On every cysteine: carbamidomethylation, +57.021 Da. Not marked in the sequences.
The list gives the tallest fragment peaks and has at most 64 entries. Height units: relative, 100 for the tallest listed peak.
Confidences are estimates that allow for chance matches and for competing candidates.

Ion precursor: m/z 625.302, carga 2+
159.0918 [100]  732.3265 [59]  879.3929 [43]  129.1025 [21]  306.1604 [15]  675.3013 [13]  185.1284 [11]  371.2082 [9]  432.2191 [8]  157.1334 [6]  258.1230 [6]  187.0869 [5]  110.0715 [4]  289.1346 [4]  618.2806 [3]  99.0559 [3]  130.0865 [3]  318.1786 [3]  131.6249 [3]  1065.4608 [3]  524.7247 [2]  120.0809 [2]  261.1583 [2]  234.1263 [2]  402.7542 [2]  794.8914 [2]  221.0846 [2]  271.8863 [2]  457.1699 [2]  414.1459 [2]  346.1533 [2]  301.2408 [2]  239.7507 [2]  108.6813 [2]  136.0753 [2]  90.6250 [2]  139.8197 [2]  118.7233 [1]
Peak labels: y3 = 261.1583, y4 = 318.1786, y6 = 432.2191, y8 = 618.2806, y9 = 675.3013, y10 = 732.3265, y11 = 879.3929, y12 = 1065.4608, b2 = 185.1284, b3 = 371.2082, y1-H2O = 129.1025, y1-NH3 = 130.0865, y12-NH3^2 = 524.7247, a2 = 157.1334, internal AW = 258.1230, imm(F) = 120.0809, imm(W) = 159.0918
Putative IDs:
* IAWFGGGEGGGGGK - 99%
Modified residues: none
Formula: C56H80N16O17
Calculated mass: 1248.5887 Da
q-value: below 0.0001
Protein's organism: Nitrososphaera viennensis
Stretches of unproven order: I1-A2, G7-E8, G12-K14

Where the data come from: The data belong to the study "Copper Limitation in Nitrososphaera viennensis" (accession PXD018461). Sample species: Nitrososphaera viennensis EN76. The digestion used trypsin. Spectra from Q Exactive Plus. Where isotope peaks gave a fragment's charge, it was converted to its singly charged m/z.